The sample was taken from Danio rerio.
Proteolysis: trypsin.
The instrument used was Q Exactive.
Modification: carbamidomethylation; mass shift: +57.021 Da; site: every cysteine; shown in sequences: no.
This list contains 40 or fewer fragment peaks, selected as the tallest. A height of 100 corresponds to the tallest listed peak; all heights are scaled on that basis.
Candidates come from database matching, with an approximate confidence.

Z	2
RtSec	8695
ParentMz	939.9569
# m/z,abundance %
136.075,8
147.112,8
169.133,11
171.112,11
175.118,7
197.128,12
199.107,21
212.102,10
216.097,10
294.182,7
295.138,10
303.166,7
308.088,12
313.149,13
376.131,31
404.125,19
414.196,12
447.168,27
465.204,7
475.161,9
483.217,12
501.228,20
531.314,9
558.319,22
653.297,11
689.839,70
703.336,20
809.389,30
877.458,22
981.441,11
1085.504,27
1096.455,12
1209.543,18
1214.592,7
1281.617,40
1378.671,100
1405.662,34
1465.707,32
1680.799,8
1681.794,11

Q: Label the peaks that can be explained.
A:
m/z 1378.671: y12
m/z 689.839: y12^2
m/z 1281.617: y11
m/z 1465.707: y13
m/z 809.389: y7
m/z 1085.504: y9
m/z 199.107: b2
m/z 501.228: b5
m/z 313.149: int PSQ
m/z 414.196: b4
m/z 197.128: int PV
m/z 483.217: b5-18
m/z 653.297: y5
m/z 1681.794: y15 iso1
m/z 169.133: int PV-28
m/z 171.112: a2
m/z 216.097: int SQ
m/z 295.138: int PSQ-18
m/z 1680.799: y15
m/z 136.075: imm Y
m/z 294.182: int PPV
m/z 175.118: y1

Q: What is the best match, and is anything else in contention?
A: TPSQSPPVFEGVYNNSR, secure